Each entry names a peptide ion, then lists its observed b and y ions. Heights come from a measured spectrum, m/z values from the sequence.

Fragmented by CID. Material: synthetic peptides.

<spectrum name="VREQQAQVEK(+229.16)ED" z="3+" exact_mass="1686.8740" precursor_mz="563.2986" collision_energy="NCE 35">
<productMz>263.087 321.172 356.690 375.198 385.219 420.720 424.732 470.254 488.761 513.278 524.280 534.775 588.309 620.345 641.337 652.338 712.374 713.404 716.859 749.388 777.925 840.432 848.456 939.501 976.515</productMz>
<abundance>8 5 14 8 3 43 19 86 27 19 24 54 5 27 14 3 8 100 5 41 3 16 24 3 3</abundance>
<ann>"y2" "b5^2" "b6^2" "y4^2" "b3" "b7^2" "y5^2" "b8^2" "y6^2" "b4" "y7^2" "b9^2" "y8^2" "y3" "b5" "y9^2" "b6" "b10^2" "y10^2" "y4" "b11^2" "b7" "y5" "b8" "y6"</ann>
</spectrum>

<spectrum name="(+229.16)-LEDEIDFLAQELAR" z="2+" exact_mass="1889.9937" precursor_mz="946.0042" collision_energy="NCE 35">
<productMz>343.254 359.240 400.735 472.297 474.269 488.283 587.324 588.325 616.341 687.378 716.366 774.881 800.462 829.450 947.531 1062.558 1091.546 1175.642 1204.630 1275.667 1304.684 1403.726 1419.711 1532.768 1548.754 1645.852 1716.889</productMz>
<abundance>15 11 1 27 2 6 100 23 8 19 53 1 16 26 12 34 25 37 30 19 75 8 19 13 19 5 9</abundance>
<ann>"b1" "y3" "y7^2" "b2" "y8^2" "y4" "b3" "y10^2" "y5" "y6" "b4" "y13^2" "y7" "b5" "y8" "y9" "b7" "y10" "b8" "b9" "y11" "b10" "y12" "b11" "y13" "b12" "b13"</ann>
</spectrum>

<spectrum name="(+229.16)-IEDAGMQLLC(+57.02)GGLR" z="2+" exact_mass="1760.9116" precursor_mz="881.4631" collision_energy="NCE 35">
<productMz>343.254 402.246 472.297 562.277 587.324 588.305 658.361 675.361 715.382 788.445 846.423 916.503 974.481 1047.544 1087.566 1104.565 1175.602 1200.650 1290.629 1360.680 1417.702 1419.672 1474.723 1587.807</productMz>
<abundance>11 3 18 8 97 15 12 10 13 11 12 8 18 5 16 21 100 13 19 4 2 23 3 5</abundance>
<ann>"b1" "y4" "b2" "y5" "b3" "y11^2" "b4" "y6" "b5" "y7" "b6" "y8" "b7" "y9" "b8" "y10" "y11" "b9" "y12" "b10" "b11" "y13" "b12" "b13"</ann>
</spectrum>

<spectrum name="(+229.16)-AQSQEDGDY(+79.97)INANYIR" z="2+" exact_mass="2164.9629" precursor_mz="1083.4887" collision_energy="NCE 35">
<productMz>429.266 451.266 516.298 565.309 636.346 644.357 750.389 773.399 863.473 869.359 888.426 945.448 1060.474 1106.503 1221.530 1278.551 1303.504 1393.578 1416.588 1522.621 1530.631 1601.668 1715.711 1737.712 1878.774 1991.859</productMz>
<abundance>6 5 3 3 5 9 8 11 3 1 100 3 30 23 1 82 5 8 6 2 3 4 2 5 2 5</abundance>
<ann>"b2" "y3" "b3" "y4" "y5" "b4" "y6" "b5" "y7" "y14^2" "b6" "b7" "b8" "y8" "y9" "y10" "b9" "y11" "b10" "y12" "b11" "b12" "b13" "y14" "b14" "b15"</ann>
</spectrum>

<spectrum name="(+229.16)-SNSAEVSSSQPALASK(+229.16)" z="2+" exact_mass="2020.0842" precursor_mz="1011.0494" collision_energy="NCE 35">
<productMz>317.202 376.276 431.245 463.308 515.808 518.277 534.345 559.324 589.314 647.429 718.357 815.519 817.425 904.457 943.577 991.489 1030.609 1078.521 1117.641 1204.673 1206.580 1303.633 1374.670 1432.785 1487.754 1503.822 1558.791 1590.854 1645.823 1704.897</productMz>
<abundance>2 10 4 19 1 9 20 1 14 12 53 100 40 22 11 9 11 12 23 45 55 26 10 9 15 6 14 6 4 3</abundance>
<ann>"b1" "y1" "b2" "y2" "y8^2" "b3" "y3" "y9^2" "b4" "y4" "b5" "y6" "b6" "b7" "y7" "b8" "y8" "b9" "y9" "y10" "b10" "b11" "b12" "y12" "b13" "y13" "b14" "y14" "b15" "y15"</ann>
</spectrum>